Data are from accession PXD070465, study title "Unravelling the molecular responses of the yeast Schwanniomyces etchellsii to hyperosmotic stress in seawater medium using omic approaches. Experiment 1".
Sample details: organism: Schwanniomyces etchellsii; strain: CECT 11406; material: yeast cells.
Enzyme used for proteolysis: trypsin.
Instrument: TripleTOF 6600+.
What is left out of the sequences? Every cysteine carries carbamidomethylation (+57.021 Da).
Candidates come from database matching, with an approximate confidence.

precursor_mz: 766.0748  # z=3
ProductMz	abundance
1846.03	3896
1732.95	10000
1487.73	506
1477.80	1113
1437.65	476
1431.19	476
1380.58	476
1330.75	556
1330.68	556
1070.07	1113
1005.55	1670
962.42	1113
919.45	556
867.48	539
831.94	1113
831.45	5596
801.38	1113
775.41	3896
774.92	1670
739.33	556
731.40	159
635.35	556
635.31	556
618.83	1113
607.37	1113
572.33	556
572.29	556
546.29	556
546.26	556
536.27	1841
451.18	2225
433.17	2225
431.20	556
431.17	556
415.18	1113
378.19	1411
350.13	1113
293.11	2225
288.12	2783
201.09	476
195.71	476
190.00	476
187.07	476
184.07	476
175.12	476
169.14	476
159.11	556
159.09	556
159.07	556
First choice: TGEYLALALQSTLNQFTGGRR [probable, 90%]
Modifications: none; Chemical formula: C100H162N30O32; Monoisotopic mass: 2295.1971 Da; Precursor mass error: +2.4 ppm; Cleavages seen: 8 of 20; Order taken from the database: T1-E3, L9-Q10, S11-R20
Fragment assignments:
y1 175.12
b3 288.12
b4-H2O 433.17
b4 451.18
b5-H2O 546.26
y11²⁺ 618.83
b6 635.31
y14²⁺ 774.92
y15²⁺ 831.45
y13 1477.80
y16 1732.95
y17 1846.03